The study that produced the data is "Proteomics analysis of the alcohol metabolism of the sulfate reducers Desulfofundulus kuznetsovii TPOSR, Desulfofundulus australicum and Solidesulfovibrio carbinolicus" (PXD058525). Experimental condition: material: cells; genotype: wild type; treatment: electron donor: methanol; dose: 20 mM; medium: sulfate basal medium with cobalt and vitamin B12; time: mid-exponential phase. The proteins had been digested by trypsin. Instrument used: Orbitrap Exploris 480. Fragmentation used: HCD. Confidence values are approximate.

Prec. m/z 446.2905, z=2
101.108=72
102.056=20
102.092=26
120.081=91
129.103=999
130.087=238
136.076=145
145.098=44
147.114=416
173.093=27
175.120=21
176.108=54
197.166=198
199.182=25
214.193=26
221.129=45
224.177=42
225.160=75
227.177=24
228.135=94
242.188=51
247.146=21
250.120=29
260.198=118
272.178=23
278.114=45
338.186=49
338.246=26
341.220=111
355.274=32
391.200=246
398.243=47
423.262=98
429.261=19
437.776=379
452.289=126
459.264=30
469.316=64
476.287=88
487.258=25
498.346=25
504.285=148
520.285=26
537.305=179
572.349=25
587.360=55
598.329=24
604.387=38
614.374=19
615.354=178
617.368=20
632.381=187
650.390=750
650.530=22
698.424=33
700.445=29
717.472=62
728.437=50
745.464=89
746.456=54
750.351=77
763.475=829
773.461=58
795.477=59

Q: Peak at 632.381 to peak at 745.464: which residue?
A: Subtraction gives 113.083, which matches the residue mass of leucine or isoleucine (L/I) (113.084).

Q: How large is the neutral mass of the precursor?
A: The calculation (m/z − 1.00728) × 2 returns 890.566 Da.

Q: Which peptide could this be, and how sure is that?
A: KLLNYLK
Conf.: near certain, 99%
Not ruled out: n/a

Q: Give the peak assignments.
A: 129.103 is y1-H2O, 763.475 is y6, 650.390 is y5, 147.114 is y1, 437.776 is parent-NH3^2, 391.200 is LNY internal, 130.087 is y1-NH3, 632.381 is b5, 537.305 is y4, 615.354 is b5-NH3, 504.285 is LLNY internal, 136.076 is immonium Y, 452.289 is b4-NH3, 260.198 is y2, 341.220 is LLN internal, 423.262 is y3, 228.135 is LN internal, 745.464 is b6, 225.160 is b2-NH3, 101.108 is a1, 469.316 is b4, 717.472 is a6, 242.188 is b2, 728.437 is b6-NH3, 278.114 is NY internal, 224.177 is b2-H2O, 604.387 is a5, 355.274 is b3, 250.120 is NY-CO internal, 338.246 is b3-NH3, 214.193 is a2, 199.182 is LL-CO internal, 227.177 is LL internal, 614.374 is b5-H2O

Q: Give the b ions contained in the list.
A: b2, b3, b4, b5 and b6.

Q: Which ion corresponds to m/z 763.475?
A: The ion y6 gives the peak at m/z 763.475; it corresponds to the last 6 residues (LLNYLK), charge 1+.